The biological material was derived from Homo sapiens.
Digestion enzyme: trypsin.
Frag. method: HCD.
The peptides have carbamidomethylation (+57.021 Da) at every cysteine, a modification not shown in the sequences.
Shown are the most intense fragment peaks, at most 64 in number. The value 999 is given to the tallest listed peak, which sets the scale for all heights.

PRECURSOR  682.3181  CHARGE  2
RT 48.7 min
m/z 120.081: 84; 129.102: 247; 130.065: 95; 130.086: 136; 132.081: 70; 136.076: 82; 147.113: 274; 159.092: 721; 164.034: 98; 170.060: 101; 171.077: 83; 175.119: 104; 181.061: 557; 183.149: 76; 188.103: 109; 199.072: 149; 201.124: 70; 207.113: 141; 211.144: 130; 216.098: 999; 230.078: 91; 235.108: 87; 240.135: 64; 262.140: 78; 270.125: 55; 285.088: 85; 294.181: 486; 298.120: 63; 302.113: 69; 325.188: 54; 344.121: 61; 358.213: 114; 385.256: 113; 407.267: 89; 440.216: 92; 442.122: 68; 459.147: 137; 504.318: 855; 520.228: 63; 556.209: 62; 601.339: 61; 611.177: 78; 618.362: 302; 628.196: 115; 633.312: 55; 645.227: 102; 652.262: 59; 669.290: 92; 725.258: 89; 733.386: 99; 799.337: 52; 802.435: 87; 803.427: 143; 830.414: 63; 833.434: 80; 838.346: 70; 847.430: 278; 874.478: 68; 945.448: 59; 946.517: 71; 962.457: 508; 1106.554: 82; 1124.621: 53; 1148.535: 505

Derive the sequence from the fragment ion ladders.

The neutral mass is 1362.622 Da for the 2+ precursor at m/z 682.3181.

Reading from the C-terminal end, the y series starts at water plus a proton (19.018):
y1 147.113: +128.095 = K
y2 294.181: +147.068 = F
y3 407.267: +113.086 = L/I
y4 504.318: +97.051 = P
y5 618.362: +114.044 = N
y6 733.386: +115.024 = D
y7 847.430: +114.044 = N
y8 962.457: +115.027 = a mass that would fit D
y9 1148.535: +186.078 = W
The gap from the last y ion to the whole peptide (MH+) is 215.09, which corresponds to a mass that would fit N + T, or Q + S

That gives {215.09}W{115.027}NDNPLFK; these steps do not settle the rest. Each L may be isoleucine.

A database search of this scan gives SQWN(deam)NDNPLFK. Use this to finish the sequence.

215.09 Da is SQ, whose residues add up to 215.091.
115.027 Da is N(deam), whose residues add up to 115.027.
The peptide's calculated mass is 1362.620 Da.

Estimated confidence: high
Interpreted peaks: 120.08: F immonium | 129.10: y1-H2O | 130.09: y1-NH3 | 147.11: y1 | 159.09: W immonium | 183.15: internal PL-CO | 188.10: a2 | 199.07: b2-NH3 | 211.14: internal PL | 216.10: b2 | 230.08: internal N(deam)N | 294.18: y2 | 302.11: internal WN(deam) | 325.19: internal NPL | 344.12: internal NDN | 358.21: internal PLF | 407.27: y3 | 440.22: internal DNPL | 459.15: internal N(deam)NDN | 504.32: y4 | 601.34: y5-NH3 | 618.36: y5 | 733.39: y6 | 847.43: y7 | 962.46: y8 | 1148.54: y9